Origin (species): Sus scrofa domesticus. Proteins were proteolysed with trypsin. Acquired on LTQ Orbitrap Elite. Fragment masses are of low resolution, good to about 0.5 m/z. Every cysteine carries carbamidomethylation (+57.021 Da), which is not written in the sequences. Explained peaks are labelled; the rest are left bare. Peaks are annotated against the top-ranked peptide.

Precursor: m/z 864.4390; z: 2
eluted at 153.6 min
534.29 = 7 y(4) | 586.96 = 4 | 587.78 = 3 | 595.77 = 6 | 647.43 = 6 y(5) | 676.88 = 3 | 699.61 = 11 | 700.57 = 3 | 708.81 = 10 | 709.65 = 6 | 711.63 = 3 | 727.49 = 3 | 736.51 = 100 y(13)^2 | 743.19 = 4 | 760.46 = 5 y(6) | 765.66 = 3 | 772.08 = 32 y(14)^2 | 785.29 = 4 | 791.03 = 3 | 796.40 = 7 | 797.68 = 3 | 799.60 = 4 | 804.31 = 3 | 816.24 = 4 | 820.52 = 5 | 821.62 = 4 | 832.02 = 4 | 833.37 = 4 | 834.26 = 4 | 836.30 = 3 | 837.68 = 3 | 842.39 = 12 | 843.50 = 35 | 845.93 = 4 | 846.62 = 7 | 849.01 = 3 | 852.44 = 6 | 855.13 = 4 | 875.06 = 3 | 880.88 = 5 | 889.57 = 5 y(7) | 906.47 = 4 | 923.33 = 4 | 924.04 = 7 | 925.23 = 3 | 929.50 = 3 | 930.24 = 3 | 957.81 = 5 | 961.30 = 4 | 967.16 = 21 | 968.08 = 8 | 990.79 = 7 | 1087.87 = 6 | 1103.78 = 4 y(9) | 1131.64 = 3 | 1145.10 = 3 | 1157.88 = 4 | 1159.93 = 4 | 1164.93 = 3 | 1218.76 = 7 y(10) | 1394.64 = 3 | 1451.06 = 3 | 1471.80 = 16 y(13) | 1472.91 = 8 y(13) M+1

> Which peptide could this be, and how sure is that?
NAAPGVDLTELLNNMR
ID confidence: firm

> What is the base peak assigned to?
m/z 736.51, ion y(13)^2, the last 13 residues (PGVDLTELLNNMR), charge 2+.

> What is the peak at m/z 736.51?
The annotation at m/z 736.51 is y(13)^2, which stands for the last 13 residues (PGVDLTELLNNMR), charge 2+.